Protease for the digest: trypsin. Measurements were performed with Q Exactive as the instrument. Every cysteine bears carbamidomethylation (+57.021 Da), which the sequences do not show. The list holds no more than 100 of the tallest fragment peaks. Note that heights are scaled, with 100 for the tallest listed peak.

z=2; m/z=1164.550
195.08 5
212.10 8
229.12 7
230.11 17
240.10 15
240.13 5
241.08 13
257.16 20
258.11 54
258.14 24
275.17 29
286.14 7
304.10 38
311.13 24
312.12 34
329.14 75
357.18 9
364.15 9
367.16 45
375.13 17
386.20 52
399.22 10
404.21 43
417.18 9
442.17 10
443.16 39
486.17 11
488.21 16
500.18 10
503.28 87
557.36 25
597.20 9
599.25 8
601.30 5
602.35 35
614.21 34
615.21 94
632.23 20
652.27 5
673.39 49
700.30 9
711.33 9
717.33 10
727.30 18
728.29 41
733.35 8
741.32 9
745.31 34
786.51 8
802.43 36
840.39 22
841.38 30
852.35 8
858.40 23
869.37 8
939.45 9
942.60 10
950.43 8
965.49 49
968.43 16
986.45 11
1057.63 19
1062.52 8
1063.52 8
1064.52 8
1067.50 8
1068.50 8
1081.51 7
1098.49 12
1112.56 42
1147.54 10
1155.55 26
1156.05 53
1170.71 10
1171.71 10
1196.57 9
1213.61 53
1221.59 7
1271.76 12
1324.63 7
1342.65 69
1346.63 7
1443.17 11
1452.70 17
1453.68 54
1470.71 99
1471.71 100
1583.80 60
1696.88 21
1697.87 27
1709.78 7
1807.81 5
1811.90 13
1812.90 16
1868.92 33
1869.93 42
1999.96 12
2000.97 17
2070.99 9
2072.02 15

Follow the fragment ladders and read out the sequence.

Precursor neutral mass is 2327.085 Da (m/z 1164.550, charge state 2+).

y-ion series, C-terminus onward, starting at 19.018 (water plus a proton):
y2 275.17: +256.15 = maybe K + Q; order not shown
y3 404.21: +129.04 = E
y4 503.28: +99.07 = V
y5 602.35: +99.07 = V
y6 673.39: +71.04 = A
y7 802.43: +129.04 = E
y8 965.49: +163.06 = Y
y9 1112.56: +147.07 = F
y10 1213.61: +101.05 = T
y11 1342.65: +129.04 = E
y12 1470.71: +128.06 = Q
y13 1583.80: +113.09 = L/I
y14 1696.88: +113.08 = L/I
y15 1811.90: +115.02 = D
y16 1868.92: +57.02 = G
y17 1999.96: +131.04 = M
y18 2070.99: +71.03 = A
From the last y ion to the intact peptide (MH+): 257.10 = maybe A + W, or C(+57.02) + P, or E + Q; order not shown

b ions in order from the N-terminus, measured from a proton (1.007):
b2 258.11: +257.10 = maybe A + W, or C(+57.02) + P, or E + Q; order not shown
b3 329.14: +71.03 = A
b ion 632.23: +303.09 = a gap of unknown composition
b ion 745.31: +113.08 = L/I
b ion 858.40: +113.09 = L/I
b ion 986.45: +128.05 = Q

Result: [257.10]AMGDLLQETFYEAVVE[256.15], incomplete where a mass is shown. Any L could be I.

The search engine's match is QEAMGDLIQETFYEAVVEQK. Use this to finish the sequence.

257.10: QE, 257.101 by calculation
256.15: QK, 256.154 by calculation
Whole peptide: calculated 2327.099 Da, measured 2327.085.

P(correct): 0.90
Fragment assignments: internal DL = 229.12 | a2 = 230.11 | b2-H2O = 240.10 | b2-NH3 = 241.08 | y2-H2O = 257.16 | b2 = 258.11 | y2-NH3 = 258.14 | y2 = 275.17 | internal GDL = 286.14 | internal MGD = 304.10 | b3-H2O = 311.13 | b3-NH3 = 312.12 | b3 = 329.14 | internal VEQ = 357.18 | internal YEA = 364.15 | internal AMGD = 375.13 | y3-H2O = 386.20 | internal GDLI = 399.22 | y3 = 404.21 | internal MGDL = 417.18 | b4-H2O = 442.17 | b4-NH3 = 443.16 | b5-NH3 = 500.18 | y4 = 503.28 | y5 = 602.35 | b6-H2O = 614.21 | b6-NH3 = 615.21 | b6 = 632.23 | y6 = 673.39 | b7-H2O = 727.30 | b7-NH3 = 728.29 | b7 = 745.31 | y7 = 802.43 | b8-H2O = 840.39 | b8-NH3 = 841.38 | b8 = 858.40 | y8 = 965.49 | b9 = 986.45 | b10-NH3 = 1098.49 | y9 = 1112.56 | precursor-H2O++ = 1155.55 | precursor-NH3++ = 1156.05 | y10-NH3 = 1196.57 | y10 = 1213.61 | y11-H2O = 1324.63 | y11 = 1342.65 | y12-H2O = 1452.70 | y12-NH3 = 1453.68 | y12 = 1470.71 | y12 M+1 = 1471.71 | y13 = 1583.80 | y14 = 1696.88 | b16-H2O = 1807.81 | y15 = 1811.90 | y15 M+1 = 1812.90 | y16 = 1868.92 | y16 M+1 = 1869.93 | y17 = 1999.96 | y17 M+1 = 2000.97 | y18 = 2070.99